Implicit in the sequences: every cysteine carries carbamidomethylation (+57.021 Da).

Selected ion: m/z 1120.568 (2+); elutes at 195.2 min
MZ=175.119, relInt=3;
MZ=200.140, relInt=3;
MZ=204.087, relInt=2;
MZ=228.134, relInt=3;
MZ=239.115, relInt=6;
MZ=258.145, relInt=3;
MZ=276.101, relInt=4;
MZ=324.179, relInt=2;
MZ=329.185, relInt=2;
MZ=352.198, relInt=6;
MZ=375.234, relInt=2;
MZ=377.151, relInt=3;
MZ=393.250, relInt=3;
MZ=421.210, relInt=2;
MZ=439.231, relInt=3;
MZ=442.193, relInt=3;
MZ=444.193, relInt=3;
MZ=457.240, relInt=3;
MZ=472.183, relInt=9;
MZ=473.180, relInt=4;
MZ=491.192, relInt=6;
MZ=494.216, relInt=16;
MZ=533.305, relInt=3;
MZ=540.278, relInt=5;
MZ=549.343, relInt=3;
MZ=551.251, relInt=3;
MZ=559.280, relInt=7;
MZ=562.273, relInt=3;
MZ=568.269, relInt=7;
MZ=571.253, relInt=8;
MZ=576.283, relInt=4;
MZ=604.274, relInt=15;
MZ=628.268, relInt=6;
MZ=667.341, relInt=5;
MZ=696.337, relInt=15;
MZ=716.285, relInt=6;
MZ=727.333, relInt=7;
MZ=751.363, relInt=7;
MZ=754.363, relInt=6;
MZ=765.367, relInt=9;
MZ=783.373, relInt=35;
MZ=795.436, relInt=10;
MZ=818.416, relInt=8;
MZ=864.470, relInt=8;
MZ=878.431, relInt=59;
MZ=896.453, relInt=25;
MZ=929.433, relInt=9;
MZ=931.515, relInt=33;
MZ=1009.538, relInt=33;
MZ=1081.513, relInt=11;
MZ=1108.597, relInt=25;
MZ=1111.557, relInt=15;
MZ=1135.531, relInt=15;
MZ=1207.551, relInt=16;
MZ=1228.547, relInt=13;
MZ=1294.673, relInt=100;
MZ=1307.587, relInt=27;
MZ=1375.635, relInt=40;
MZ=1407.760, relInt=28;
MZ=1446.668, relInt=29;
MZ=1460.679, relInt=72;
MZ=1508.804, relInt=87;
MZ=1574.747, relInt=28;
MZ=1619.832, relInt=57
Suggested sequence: M[+15.9949]QTNLQTLGEVLLSHSSTHK
Assignment confidence: fairly confident
Modifications: oxidation on M1 | Backbone bonds with an ion: 13 of 19 | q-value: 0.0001 | From protein: Rhoptry protein ROP2A (BN1205_030050, B9QMZ2) | Protein positions: 373-392 | Protein's organism: Toxoplasma gondii | Measured neutral mass: 2239.121 Da | Order not shown by the fragments: M1-Q2, G9-E10, S16-K20
Fragment annotation: 200.140 is int NL-CO, 228.134 is int NL, 239.115 is int TH, 276.101 is b2, 377.151 is b3, 457.240 is int QTNL, 473.180 is b4-H2O, 491.192 is b4, 540.278 is b5-CH4SO, 559.280 is y5, 576.283 is a5, 604.274 is b5, 696.337 is y6, 765.367 is y7-H2O, 783.373 is y7, 896.453 is y8, 929.433 is b8-NH3, 1009.538 is y9, 1108.597 is y10, 1111.557 is parent-H2O(2+), 1294.673 is y12, 1407.760 is y13, 1508.804 is y14, 1619.832 is y15-NH3

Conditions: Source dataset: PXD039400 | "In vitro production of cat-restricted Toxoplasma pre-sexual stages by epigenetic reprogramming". The study covers Homo sapiens and Toxoplasma gondii RH. Recorded for this sample: strain: RH AP2XII-1 mAID / AP2XI-2 mAID; material: infected human foreskin fibroblast cells; genotype: AP2XII-1 and AP2XI-2 conditional double knockdown (auxin-inducible degron); treatment: indole-3-acetic acid (AP2 depletion); time: 48 h; medium: DMEM with 10% fetal bovine serum. Protease used: trypsin. Acquisition was done on Q Exactive HF.